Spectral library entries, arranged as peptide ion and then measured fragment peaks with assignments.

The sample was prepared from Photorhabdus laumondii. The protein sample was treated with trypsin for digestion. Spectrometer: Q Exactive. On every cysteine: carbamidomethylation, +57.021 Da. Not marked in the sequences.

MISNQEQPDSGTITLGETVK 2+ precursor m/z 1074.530
172.116 | 20;
202.083 | 43 [int. SN];
217.137 | 138 [a2];
219.109 | 23;
226.082 | 13;
241.082 | 16;
243.109 | 52 [int. NQ];
245.132 | 80 [b2];
246.181 | 25 [y2];
258.109 | 54 [int. QE];
313.114 | 38;
330.141 | 105 [int. SNQ];
332.163 | 34 [b3];
347.229 | 67 [y3];
355.125 | 14;
368.157 | 23 [int. QEQ-18];
369.139 | 28;
372.153 | 35 [int. NQE];
386.167 | 55 [int. QEQ];
414.162 | 15;
424.143 | 13;
425.131 | 18;
428.197 | 27 [b4-18];
441.173 | 18;
442.157 | 50;
443.225 | 14 [int. ISNQ];
444.156 | 16;
446.207 | 46 [b4];
459.184 | 105 [int. SNQE];
461.181 | 24;
463.234 | 50;
476.209 | 25;
476.273 | 21 [y4];
483.186 | 15;
500.211 | 26 [int. NQEQ];
533.294 | 209 [y5];
539.228 | 12;
552.205 | 15;
553.191 | 18;
553.262 | 13;
556.255 | 13 [b5-18];
557.240 | 62 [b5-17];
569.230 | 21;
570.216 | 44;
571.271 | 12 [int. PDSGTI];
572.282 | 16;
573.196 | 18;
574.267 | 93 [b5];
587.243 | 60;
590.222 | 21;
646.377 | 93 [y6];
654.310 | 23;
658.286 | 17;
659.359 | 16;
659.850 | 15;
668.274 | 25;
669.260 | 20;
672.321 | 18;
675.311 | 13 [a6];
683.250 | 13;
685.303 | 30 [b6-18];
686.284 | 66 [b6-17];
701.250 | 26;
703.308 | 106 [b6];
714.374 | 26 [y14-18^2+];
718.282 | 40;
720.336 | 57;
747.425 | 192 [y7];
767.395 | 15;
785.404 | 16;
796.330 | 29;
797.317 | 20;
813.354 | 26 [b7-18];
814.342 | 76 [b7-17];
831.367 | 99 [b7];
842.923 | 14 [y16-18^2+];
843.423 | 17 [y16-17^2+];
860.512 | 48 [y8];
961.558 | 29 [y9];
971.469 | 22;
1018.580 | 84 [y10];
1054.503 | 19;
1066.019 | 20 [prec-17^2+];
1072.520 | 16;
1105.612 | 110 [y11];
1153.576 | 26;
1171.585 | 17;
1220.640 | 47 [y12];
1299.679 | 65 [y13-18];
1317.692 | 1000 [y13];
1410.723 | 12;
1427.741 | 35 [y14-18];
1428.727 | 145 [y14-17];
1445.750 | 98 [y14];
1539.763 | 13;
1556.781 | 28 [y15-18];
1574.793 | 117 [y15];
1685.830 | 23 [y16-17];
1702.848 | 19 [y16];
1903.934 | 22 [y18]
Match probability: 99%

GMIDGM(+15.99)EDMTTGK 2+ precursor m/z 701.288
104.055 | 41;
110.074 | 48;
113.073 | 600;
129.105 | 142 [y1-18];
130.089 | 40 [y1-17];
141.068 | 35;
147.116 | 112 [y1];
159.095 | 56;
161.077 | 702;
171.116 | 42;
172.117 | 31;
183.116 | 33;
186.127 | 53 [y2-18];
188.040 | 23;
189.046 | 29;
189.054 | 52;
189.073 | 805;
190.073 | 40;
200.143 | 30;
201.127 | 107 [int. ID-28];
204.117 | 28;
204.138 | 393;
205.065 | 40 [int. GM(+15.99)];
205.138 | 93;
216.105 | 26;
217.137 | 74 [int. MI-28];
229.118 | 173 [int. ID];
230.081 | 25;
244.166 | 46;
245.136 | 35 [int. MI];
257.137 | 66;
270.114 | 25;
284.202 | 33;
286.140 | 58 [int. IDG];
302.085 | 24;
302.154 | 136 [b3];
305.182 | 268 [y3];
306.190 | 23 [y3 isotope];
316.129 | 41;
320.091 | 43 [int. DGM(+15.99)];
360.163 | 29 [int. MID];
361.118 | 33;
366.178 | 48;
398.205 | 44;
399.208 | 70;
406.230 | 309 [y4];
416.214 | 316;
417.219 | 564;
430.174 | 37;
433.183 | 28 [int. IDGM(+15.99)];
449.134 | 39 [int. DGM(+15.99)E];
461.205 | 37 [y9-64^2+];
464.693 | 35 [y8^2+];
493.199 | 40 [y9^2+];
509.717 | 25;
513.301 | 23;
518.719 | 54;
530.303 | 79;
531.303 | 129;
537.271 | 206 [y5];
557.249 | 27;
564.160 | 46;
566.253 | 49;
575.257 | 75 [y11-64^2+];
575.766 | 23 [y11-64^2+ isotope];
598.251 | 45 [y11-18^2+];
607.257 | 97 [y11^2+];
652.297 | 213 [y6];
669.296 | 22 [prec-64^2+];
671.415 | 37;
683.400 | 29;
691.865 | 30;
692.375 | 33;
692.857 | 26;
695.205 | 27;
699.374 | 22;
763.329 | 42 [y7-18];
778.248 | 23;
781.341 | 323 [y7];
796.251 | 32;
857.473 | 33;
858.482 | 52;
864.377 | 47 [y8-64];
921.399 | 296 [y9-64];
928.374 | 109 [y8];
936.499 | 26;
967.384 | 33 [y9-18];
971.559 | 23;
985.397 | 547 [y9];
1018.422 | 56;
1019.412 | 33;
1036.426 | 514 [y10-64];
1082.415 | 107 [y10-18];
1085.600 | 43;
1100.425 | 1000 [y10];
1131.498 | 24;
1149.510 | 122 [y11-64];
1195.495 | 27 [y11-18];
1213.506 | 186 [y11];
1291.691 | 27
Match probability: 99%

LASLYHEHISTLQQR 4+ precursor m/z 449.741
129.103 | 106;
130.066 | 67;
131.082 | 73 [int. AS-28];
136.076 | 350 [immonium Y];
147.113 | 39;
157.134 | 362 [a2];
158.093 | 53 [y1-17];
159.077 | 93 [int. AS];
159.092 | 51;
173.129 | 1000 [int. SL-28];
175.119 | 263 [y1];
185.129 | 202 [b2];
187.145 | 50;
200.140 | 57;
201.124 | 247 [int. SL];
207.114 | 63;
249.099 | 40 [int. HE-18];
254.151 | 120 [b3-18];
267.109 | 116 [int. HE];
272.161 | 72 [b3];
286.151 | 76 [y2-17];
301.130 | 109 [int. YH];
303.177 | 220 [y2];
315.167 | 42;
370.181 | 47;
372.224 | 205;
384.177 | 89;
386.157 | 50;
396.201 | 49;
405.697 | 93;
413.227 | 75 [y3-18];
414.211 | 215 [y3-17];
418.218 | 76 [b11^3+];
419.696 | 106;
426.723 | 44;
430.174 | 65 [int. YHE];
431.237 | 576 [y3];
440.716 | 64;
462.240 | 155;
471.295 | 69;
475.230 | 75;
476.238 | 165 [b8^2+];
481.218 | 95;
484.237 | 58;
491.775 | 40 [y8^2+];
510.750 | 64;
519.757 | 46;
525.756 | 55;
532.274 | 45;
537.945 | 78 [y13^3+];
538.290 | 55;
538.725 | 55;
539.229 | 64;
544.322 | 259 [y4];
552.266 | 57;
555.280 | 90;
556.292 | 55 [y9^2+];
561.273 | 52;
561.625 | 59 [y14^3+];
567.229 | 46 [int. YHEH];
567.295 | 50 [b10-18^2+];
574.246 | 145;
607.309 | 44;
608.808 | 63;
615.312 | 119;
615.824 | 40 [y10-18^2+];
618.318 | 40;
624.827 | 242 [y10^2+];
628.344 | 44 [y5-17];
630.289 | 64;
635.290 | 42;
645.368 | 289 [y5];
649.368 | 96;
652.324 | 49;
680.316 | 86;
683.337 | 41;
688.846 | 47;
696.378 | 81;
697.359 | 80 [y11-18^2+];
697.847 | 61 [y11-17^2+];
698.435 | 108;
701.327 | 60;
706.358 | 259 [y11^2+];
714.392 | 52 [y6-18];
715.375 | 89 [y6-17];
732.400 | 681 [y6];
739.348 | 57;
749.341 | 52;
762.895 | 87 [y12^2+];
763.409 | 56 [y12^2+ isotope];
767.347 | 196;
798.371 | 59;
800.487 | 59;
806.421 | 64 [y13^2+];
810.390 | 63;
838.386 | 182;
845.485 | 135 [y7];
951.470 | 114 [b8];
982.547 | 166 [y8];
1111.589 | 90 [y9]
Match probability: 99%

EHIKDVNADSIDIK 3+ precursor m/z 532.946
110.072 | 142 [immonium H];
120.081 | 57;
129.103 | 621 [y1-18];
130.087 | 293 [y1-17];
133.061 | 37;
136.076 | 110;
147.113 | 619 [y1];
158.093 | 55 [int. NA-28];
166.062 | 50;
170.093 | 52;
173.129 | 85 [int. SI-28];
186.088 | 72 [int. NA];
187.072 | 43 [int. AD];
187.108 | 74;
200.140 | 40;
201.123 | 102 [int. SI];
203.066 | 73 [int. DS];
218.097 | 123;
221.104 | 228;
226.120 | 37;
229.119 | 54 [int. ID];
239.114 | 44 [a2];
242.187 | 136 [y2-18];
246.091 | 107;
249.099 | 532 [b2-18];
250.080 | 68;
260.197 | 1000 [y2];
267.109 | 448 [b2];
294.151 | 47;
298.141 | 40 [int. DSI-18];
303.157 | 42 [b5-18^2+];
316.150 | 172 [int. DSI];
338.693 | 242;
342.157 | 51;
347.698 | 79;
352.691 | 56 [b6-18^2+];
357.215 | 50 [y3-18];
359.176 | 55;
362.183 | 135 [b3-18];
365.207 | 42;
375.224 | 198 [y3];
380.193 | 190 [b3];
387.201 | 114;
396.206 | 97;
401.196 | 61;
409.713 | 54 [b7-18^2+];
410.205 | 76 [b7-17^2+];
418.719 | 35 [b7^2+];
422.718 | 87;
430.236 | 67;
431.178 | 163 [int. DSID];
431.726 | 61;
445.230 | 57 [b8-18^2+];
488.307 | 69 [y4];
489.931 | 62 [y13^3+];
490.269 | 67 [y13^3+ isotope];
494.233 | 48;
502.211 | 76;
502.744 | 65 [b9-18^2+];
511.749 | 47 [b9^2+];
521.268 | 55;
526.946 | 50 [prec-18^3+];
537.257 | 69;
537.748 | 60;
546.260 | 76 [b10-18^2+];
555.267 | 70 [b10^2+];
575.340 | 313 [y5];
587.299 | 52;
588.289 | 35;
604.799 | 37;
605.306 | 189 [b5-18];
609.327 | 78 [y11^2+];
616.265 | 40;
623.315 | 82 [b5];
643.305 | 46;
660.318 | 45 [b12-18^2+];
665.868 | 73 [y12^2+];
669.324 | 43 [b12^2+];
676.368 | 56;
690.367 | 476 [y6];
694.390 | 48 [a6];
702.323 | 57;
704.373 | 130 [b6-18];
720.331 | 54;
722.389 | 187 [b6];
756.390 | 39;
761.405 | 437 [y7];
791.379 | 39;
818.426 | 57;
819.412 | 44;
838.413 | 47;
875.447 | 138 [y8];
885.388 | 57;
889.458 | 38 [b8-18];
935.517 | 37;
958.452 | 51;
1071.535 | 41 [y10-18];
1089.541 | 70 [y10];
1091.523 | 55 [b10-18];
1092.513 | 44 [b10-18 isotope]
Match probability: 99%

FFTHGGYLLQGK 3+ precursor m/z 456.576
101.072 | 37 [immonium Q];
103.055 | 23;
110.072 | 115 [immonium H];
120.081 | 1000 [immonium F];
129.103 | 59 [y1-18];
130.087 | 23 [y1-17];
131.118 | 12;
136.076 | 53 [immonium Y];
147.113 | 43 [y1];
157.134 | 28;
167.093 | 18 [int. HG-28];
171.113 | 13;
176.107 | 10;
185.129 | 12;
186.124 | 26 [y2-18];
195.088 | 38 [int. HG];
199.180 | 13;
204.135 | 149 [y2];
211.120 | 16 [int. TH-28];
221.129 | 17;
222.087 | 15;
239.114 | 78 [int. TH];
242.150 | 18 [int. LQ];
253.132 | 10;
267.150 | 82 [a2];
278.112 | 12 [int. GGY];
288.205 | 12;
295.145 | 11 [b2];
296.138 | 11 [int. THG];
314.183 | 52 [y3-18];
315.166 | 87 [y3-17];
332.193 | 75 [y3];
342.706 | 24;
368.171 | 18 [int. FTH-18];
386.183 | 24 [int. FTH];
391.198 | 18 [int. GGYL];
391.686 | 46;
410.242 | 11;
419.240 | 26;
439.103 | 27;
443.206 | 10 [int. FTHG];
445.277 | 112 [y4];
448.226 | 19;
450.222 | 23;
486.768 | 194 [y9^2+];
488.225 | 13;
510.766 | 15;
535.275 | 11;
537.292 | 76 [y10^2+];
558.362 | 41 [y5];
571.295 | 16;
592.789 | 35;
601.818 | 10 [y11-18^2+];
602.317 | 11 [y11-18^2+ isotope];
610.826 | 75 [y11^2+];
628.308 | 29;
629.301 | 18;
633.338 | 14;
635.291 | 15;
641.344 | 14;
647.293 | 15 [b6];
663.294 | 18;
684.404 | 16;
742.389 | 10;
762.381 | 24;
769.397 | 12;
776.372 | 30;
778.449 | 25 [y7];
782.362 | 20 [a7];
810.360 | 48 [b7];
835.469 | 122 [y8];
889.466 | 16;
899.440 | 14;
923.447 | 21 [b8];
972.531 | 15 [y9]
Match probability: 99%